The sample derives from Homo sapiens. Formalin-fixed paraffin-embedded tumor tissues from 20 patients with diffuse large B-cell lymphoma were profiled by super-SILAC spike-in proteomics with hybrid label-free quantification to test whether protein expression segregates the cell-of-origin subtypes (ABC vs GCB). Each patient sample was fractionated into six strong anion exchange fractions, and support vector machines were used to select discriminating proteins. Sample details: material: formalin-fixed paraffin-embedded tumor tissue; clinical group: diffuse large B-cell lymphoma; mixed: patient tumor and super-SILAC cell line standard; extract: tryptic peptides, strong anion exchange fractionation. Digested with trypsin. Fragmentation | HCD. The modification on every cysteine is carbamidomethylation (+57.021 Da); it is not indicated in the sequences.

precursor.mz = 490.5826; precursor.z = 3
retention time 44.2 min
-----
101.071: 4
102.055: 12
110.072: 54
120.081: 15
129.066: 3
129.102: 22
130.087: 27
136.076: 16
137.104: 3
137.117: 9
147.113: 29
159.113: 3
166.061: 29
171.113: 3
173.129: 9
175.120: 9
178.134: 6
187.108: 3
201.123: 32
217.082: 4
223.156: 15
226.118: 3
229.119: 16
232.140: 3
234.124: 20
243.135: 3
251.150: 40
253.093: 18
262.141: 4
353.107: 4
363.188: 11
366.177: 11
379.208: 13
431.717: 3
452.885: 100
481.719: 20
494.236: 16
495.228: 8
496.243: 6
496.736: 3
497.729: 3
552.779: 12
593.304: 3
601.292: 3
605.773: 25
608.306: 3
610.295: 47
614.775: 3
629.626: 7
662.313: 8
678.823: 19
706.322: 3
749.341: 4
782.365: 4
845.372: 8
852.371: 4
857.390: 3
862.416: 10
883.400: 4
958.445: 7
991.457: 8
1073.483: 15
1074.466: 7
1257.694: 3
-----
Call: LHDLELDRDTDK (firm, 99%)
Modifications: none | Formula: C61H100N18O24 | Taxon: Homo sapiens | Residues whose order the peaks leave open: D7-D9
Matched peaks:
147.11: y1
262.14: y2
363.19: y3
749.34: y6
862.42: y7
431.72: y7^2+
991.46: y8
496.24: y8^2+
552.78: y9^2+
610.30: y10^2+
678.82: y11^2+
452.89: y11^3+
251.15: b2
366.18: b3
608.31: b5
662.31: b11^2+
129.10: y1-H2O
130.09: y1-NH3
601.29: y10-H2O^2+
223.16: a2
102.06: immonium E
110.07: immonium H